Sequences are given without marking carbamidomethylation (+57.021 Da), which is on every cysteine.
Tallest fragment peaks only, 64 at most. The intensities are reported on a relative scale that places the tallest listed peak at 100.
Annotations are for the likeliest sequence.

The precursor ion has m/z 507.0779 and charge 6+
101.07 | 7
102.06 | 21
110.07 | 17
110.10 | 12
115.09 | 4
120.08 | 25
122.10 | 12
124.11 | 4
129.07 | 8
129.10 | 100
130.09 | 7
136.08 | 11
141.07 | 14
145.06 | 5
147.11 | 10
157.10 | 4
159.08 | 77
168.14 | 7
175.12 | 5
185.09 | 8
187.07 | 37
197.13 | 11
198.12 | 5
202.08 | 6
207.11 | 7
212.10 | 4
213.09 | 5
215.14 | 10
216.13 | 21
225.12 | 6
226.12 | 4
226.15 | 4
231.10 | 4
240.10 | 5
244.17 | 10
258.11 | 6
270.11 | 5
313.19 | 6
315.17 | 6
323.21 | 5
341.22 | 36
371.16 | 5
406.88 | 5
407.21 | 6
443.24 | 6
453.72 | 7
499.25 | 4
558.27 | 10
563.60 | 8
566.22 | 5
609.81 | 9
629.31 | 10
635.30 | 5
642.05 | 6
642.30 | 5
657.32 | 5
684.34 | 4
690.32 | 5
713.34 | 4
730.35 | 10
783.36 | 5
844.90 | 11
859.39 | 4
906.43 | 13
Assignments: imm. E (102.06); imm. H (110.07); imm. F (120.08); y1-H2O+ (129.10); y1-NH3+ (130.09); int(SG) (145.06); y1+ (147.11); int(PS-CO) (157.10); a2+ (159.08); int(PS) (185.09); b2+ (187.07); int(SK-H2O) (198.12); int(GGS) (202.08); int(SK) (216.13); y2-H2O+ (226.15); b3-H2O+ (240.10); y2+ (244.17); b3+ (258.11); int(PGD) (270.11); int(SKP) (313.19); y3-H2O+ (323.21); y3+ (341.22); int(PSGE) (371.16); y11+++ (406.88); y11+++ 13C (407.21); y8++ (453.72); y17+++ (563.60); int(PSDHE) (566.22); y11++ (609.81); b7+ (657.32); y20+++ (684.34); y21+++ (713.34); y17++ (844.90); y8+ (906.43)
Potential peptides:
1. DAASKPSGEGSFSKPGDGGSPSKPSDHEPPK (prob. 90%)
Chemical formula: C128H197N37O49
Precursor mass error: +5.8 ppm
Bond coverage: 11 of 30
Protein match: Insulin receptor substrate 4 (IRS4, O14654)
Protein positions: 853-883
Order taken from the database: D1-A2, S4-S7, G8-G10, F12-K14, P15-S20, P21-K23, P24-E28

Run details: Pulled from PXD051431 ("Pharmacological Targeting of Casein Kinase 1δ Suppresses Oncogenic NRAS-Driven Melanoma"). Source organism: Homo sapiens. Sample details: strain: SK-MEL-103; material: cells; treatment: bait: FLAG-S-NRAS Q61R; extract: tandem affinity purification (anti-FLAG then S-protein). The protease used was trypsin. Which instrument and fragmentation? Q Exactive and HCD.